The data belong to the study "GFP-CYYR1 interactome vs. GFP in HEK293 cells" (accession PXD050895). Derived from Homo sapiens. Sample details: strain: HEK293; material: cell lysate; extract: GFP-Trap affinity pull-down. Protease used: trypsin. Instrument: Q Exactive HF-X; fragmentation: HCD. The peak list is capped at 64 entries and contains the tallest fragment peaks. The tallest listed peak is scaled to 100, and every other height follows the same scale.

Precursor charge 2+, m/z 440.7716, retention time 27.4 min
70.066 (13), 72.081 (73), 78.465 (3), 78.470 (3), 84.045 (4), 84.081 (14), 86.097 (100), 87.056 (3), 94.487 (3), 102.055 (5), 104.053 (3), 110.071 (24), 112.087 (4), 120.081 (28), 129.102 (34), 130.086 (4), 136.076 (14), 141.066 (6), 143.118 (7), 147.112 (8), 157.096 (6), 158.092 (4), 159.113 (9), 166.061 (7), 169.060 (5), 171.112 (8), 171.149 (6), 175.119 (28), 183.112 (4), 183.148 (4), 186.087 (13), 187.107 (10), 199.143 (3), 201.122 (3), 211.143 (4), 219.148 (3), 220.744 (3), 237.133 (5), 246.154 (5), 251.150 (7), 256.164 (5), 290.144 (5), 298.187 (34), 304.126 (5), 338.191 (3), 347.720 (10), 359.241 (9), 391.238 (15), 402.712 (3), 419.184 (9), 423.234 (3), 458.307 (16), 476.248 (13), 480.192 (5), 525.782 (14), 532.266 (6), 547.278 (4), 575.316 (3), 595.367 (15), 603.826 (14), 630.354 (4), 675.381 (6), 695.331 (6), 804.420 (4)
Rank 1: VSVHVLAR, confident
Modifications: none
Calculated monoisotopic mass: 879.5290 Da
Explained intensity: 52%
Cleavages seen: 7 of 7
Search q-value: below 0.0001
Protein match: Insulin-degrading enzyme (IDE, P14735)
Location: 954-961
Species: Homo sapiens
Neutral mass: 879.529 Da
Order not fixed by the main ion series: none
Peak assignments:
70.066 13 ?
72.081 73 imm V
78.465 3 ?
78.470 3 ?
84.045 4 ?
84.081 14 ?
86.097 100 imm L/I
87.056 3 ?
94.487 3 ?
102.055 5 ?
104.053 3 ?
110.071 24 imm H
112.087 4 imm R-NH3
120.081 28 ?
129.102 34 ?
130.086 4 ?
136.076 14 ?
141.066 6 ?
143.118 7 ?
147.112 8 ?
157.096 6 ?
158.092 4 y(1)-NH3+
159.113 9 a(2)+
166.061 7 ?
169.060 5 ?
171.112 8 ?
171.149 6 ?
175.119 28 y(1)+
183.112 4 ?
183.148 4 ?
186.087 13 ?
187.107 10 b(2)+
199.143 3 ?
201.122 3 ?
211.143 4 ?
219.148 3 ?
220.744 3 ?
237.133 5 int. VH
246.154 5 y(2)+
251.150 7 ?
256.164 5 ?
290.144 5 ?
298.187 34 y(5)++
304.126 5 ?
338.191 3 ?
347.720 10 y(6)++
359.241 9 y(3)+
391.238 15 y(7)++
402.712 3 ?
419.184 9 ?
423.234 3 b(4)+
458.307 16 y(4)+
476.248 13 ?
480.192 5 ?
525.782 14 ?
532.266 6 ?
547.278 4 ?
575.316 3 ?
595.367 15 y(5)+
603.826 14 ?
630.354 4 ?
675.381 6 ?
695.331 6 ?
804.420 4 ?